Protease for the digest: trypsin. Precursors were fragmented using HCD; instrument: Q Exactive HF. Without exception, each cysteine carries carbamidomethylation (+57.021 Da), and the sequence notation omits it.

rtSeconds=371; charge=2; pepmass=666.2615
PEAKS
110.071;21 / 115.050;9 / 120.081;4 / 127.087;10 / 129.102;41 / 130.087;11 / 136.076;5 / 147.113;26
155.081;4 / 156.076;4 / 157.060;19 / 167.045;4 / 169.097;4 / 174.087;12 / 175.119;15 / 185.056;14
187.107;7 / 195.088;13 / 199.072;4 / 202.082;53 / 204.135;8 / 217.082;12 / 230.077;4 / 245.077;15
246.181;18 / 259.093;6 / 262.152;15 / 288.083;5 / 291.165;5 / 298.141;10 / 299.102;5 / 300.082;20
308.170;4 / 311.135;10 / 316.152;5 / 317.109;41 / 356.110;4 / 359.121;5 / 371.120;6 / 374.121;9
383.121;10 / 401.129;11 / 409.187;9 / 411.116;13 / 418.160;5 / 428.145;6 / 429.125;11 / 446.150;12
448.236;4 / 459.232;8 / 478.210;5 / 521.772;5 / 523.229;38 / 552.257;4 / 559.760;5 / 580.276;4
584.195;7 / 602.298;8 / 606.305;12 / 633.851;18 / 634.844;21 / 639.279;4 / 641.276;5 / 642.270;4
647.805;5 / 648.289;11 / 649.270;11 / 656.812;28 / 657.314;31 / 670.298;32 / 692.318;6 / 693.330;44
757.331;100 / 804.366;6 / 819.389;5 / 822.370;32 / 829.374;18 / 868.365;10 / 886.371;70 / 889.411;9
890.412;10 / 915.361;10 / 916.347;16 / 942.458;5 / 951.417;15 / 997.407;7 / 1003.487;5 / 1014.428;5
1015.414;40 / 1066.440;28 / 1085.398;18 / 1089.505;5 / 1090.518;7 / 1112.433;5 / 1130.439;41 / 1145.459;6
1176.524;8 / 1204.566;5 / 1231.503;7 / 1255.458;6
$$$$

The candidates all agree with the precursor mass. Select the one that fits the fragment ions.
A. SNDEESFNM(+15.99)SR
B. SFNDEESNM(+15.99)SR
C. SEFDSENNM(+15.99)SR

Selected: A, SNDEESFNM(+15.99)SR. Matched b and y ions: 12 for A, 4 for B and 5 for C.

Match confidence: firm, 99%
Peak identities: 757.331 = y6, 886.371 = y7, 202.082 = b2, 693.330 = y6-CH4SO, 317.109 = b3, 1130.439 = y9, 1015.414 = y8, 523.229 = y4, 822.370 = y7-CH4SO, 670.298 = y5, 1066.440 = y9-CH4SO, 300.082 = b3-NH3, 262.152 = y2, 175.119 = y1, 245.077 = internal DE, 951.417 = y8-CH4SO, 185.056 = b2-NH3, 217.082 = internal ES, 446.150 = b4, 174.087 = a2, 429.125 = b4-NH3, 868.365 = y7-H2O, 409.187 = y3, 374.121 = internal DEE, 459.232 = y4-CH4SO, 997.407 = y8-H2O, 259.093 = internal EE, 428.145 = b4-H2O, 299.102 = b3-H2O, 1112.433 = y9-H2O, 418.160 = a4, 359.121 = internal NDE, 120.081 = imm(F), 230.077 = internal ND, 356.110 = internal DEE-H2O, 199.072 = internal ES-H2O